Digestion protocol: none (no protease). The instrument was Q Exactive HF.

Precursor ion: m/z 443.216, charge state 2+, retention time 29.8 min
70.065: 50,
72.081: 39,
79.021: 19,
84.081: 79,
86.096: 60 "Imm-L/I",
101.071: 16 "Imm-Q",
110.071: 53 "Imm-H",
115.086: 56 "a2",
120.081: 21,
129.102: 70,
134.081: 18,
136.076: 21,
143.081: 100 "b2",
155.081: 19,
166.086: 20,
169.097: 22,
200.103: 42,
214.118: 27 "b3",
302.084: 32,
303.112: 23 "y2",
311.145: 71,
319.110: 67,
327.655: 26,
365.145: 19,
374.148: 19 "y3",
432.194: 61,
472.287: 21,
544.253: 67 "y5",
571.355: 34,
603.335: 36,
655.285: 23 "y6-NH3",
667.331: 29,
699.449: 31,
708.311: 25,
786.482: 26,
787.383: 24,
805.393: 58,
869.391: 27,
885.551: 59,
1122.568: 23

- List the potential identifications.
  AAAQGLAHM[Oxidation]
How sure: firm

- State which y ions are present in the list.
  y2, y3 and y5.